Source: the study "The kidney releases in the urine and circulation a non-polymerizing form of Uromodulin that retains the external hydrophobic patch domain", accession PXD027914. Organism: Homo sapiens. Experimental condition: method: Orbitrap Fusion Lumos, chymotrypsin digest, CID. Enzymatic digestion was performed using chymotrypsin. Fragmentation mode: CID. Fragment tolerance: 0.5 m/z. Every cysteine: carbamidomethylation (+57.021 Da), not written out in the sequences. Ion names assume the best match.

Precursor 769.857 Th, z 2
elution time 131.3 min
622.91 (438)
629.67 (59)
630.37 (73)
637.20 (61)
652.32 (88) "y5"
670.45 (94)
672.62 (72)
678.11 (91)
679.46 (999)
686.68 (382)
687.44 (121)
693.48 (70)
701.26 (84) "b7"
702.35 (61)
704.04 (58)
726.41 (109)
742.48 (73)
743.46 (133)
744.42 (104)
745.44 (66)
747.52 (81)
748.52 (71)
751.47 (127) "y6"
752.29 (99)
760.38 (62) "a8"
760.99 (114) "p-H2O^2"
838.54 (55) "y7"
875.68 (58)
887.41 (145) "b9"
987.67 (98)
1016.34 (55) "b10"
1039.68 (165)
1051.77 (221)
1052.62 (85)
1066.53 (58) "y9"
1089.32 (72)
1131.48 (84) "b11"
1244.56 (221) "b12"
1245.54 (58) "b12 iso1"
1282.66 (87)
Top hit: QAASDPMSVEDLLY (confidence 90%)
Chemical formula: C66H103N15O25S | Calculated monoisotopic mass: 1537.6970 Da | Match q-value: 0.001 | From protein: Protein FAM151A (FAM151A, Q8WW52) | Measured neutral mass: 1537.699 Da